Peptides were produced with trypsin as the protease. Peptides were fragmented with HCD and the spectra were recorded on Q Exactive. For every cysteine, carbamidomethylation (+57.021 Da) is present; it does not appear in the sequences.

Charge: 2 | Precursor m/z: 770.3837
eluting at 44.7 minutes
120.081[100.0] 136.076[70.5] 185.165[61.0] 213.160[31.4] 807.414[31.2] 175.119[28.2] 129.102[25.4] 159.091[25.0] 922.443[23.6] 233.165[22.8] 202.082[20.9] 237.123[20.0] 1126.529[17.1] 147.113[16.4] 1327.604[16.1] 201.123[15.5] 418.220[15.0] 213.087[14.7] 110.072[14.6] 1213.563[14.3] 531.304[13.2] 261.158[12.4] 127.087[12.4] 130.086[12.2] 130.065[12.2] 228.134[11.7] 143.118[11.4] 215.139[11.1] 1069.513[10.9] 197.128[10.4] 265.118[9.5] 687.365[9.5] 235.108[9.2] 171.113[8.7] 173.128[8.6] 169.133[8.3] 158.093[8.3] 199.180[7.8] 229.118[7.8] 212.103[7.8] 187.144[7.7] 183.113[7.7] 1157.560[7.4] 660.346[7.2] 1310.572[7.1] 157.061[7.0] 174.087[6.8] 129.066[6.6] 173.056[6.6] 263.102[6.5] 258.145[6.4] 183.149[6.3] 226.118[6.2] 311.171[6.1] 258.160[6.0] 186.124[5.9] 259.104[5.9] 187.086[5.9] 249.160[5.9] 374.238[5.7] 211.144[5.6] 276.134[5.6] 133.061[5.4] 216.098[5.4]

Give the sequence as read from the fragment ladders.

In neutral form, the 2+ precursor at m/z 770.3837 has a mass of 1538.753 Da.

y series from the C-terminal end, starting value H2O + H+ (19.018):
y1 175.119: +156.101 = R
y3 418.220: +243.101 = a gap consistent with D + Q, or E + N, or G + W
y4 531.304: +113.084 = L/I
y5 660.346: +129.042 = E
y6 807.414: +147.068 = F
y7 922.443: +115.029 = D
y8 1069.513: +147.070 = F
y9 1126.529: +57.016 = G
y10 1213.563: +87.034 = S
y11 1327.604: +114.041 = N
Interval from the last y ion to the full peptide (MH+): 212.16 = a gap consistent with L/I + V

Together the steps give [212.16 Da]NSGFDFEL[243.101 Da]R, with each open stretch written as its mass. Read L as L or I.

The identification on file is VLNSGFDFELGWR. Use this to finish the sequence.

Gap 212.16 -> VL (212.152)
Gap 243.101 -> GW (243.101)
Its calculated mass is 1538.752 Da, and the precursor gives 1538.753.

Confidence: confident, 99%
Peak assignments: 120.081 = imm F, 185.165 = a2, 213.160 = b2, 807.414 = y6, 175.119 = y1, 159.091 = imm W, 922.443 = y7, 202.082 = int NS, 1126.529 = y9, 1327.604 = y11, 418.220 = y3, 1213.563 = y10, 531.304 = y4, 228.134 = int LN, 143.118 = int LG-CO, 1069.513 = y8, 235.108 = int FD-CO, 171.113 = int LG, 158.093 = y1-NH3, 660.346 = y5, 1310.572 = y11-NH3, 174.087 = int NS-CO, 263.102 = int FD, 259.104 = int NSG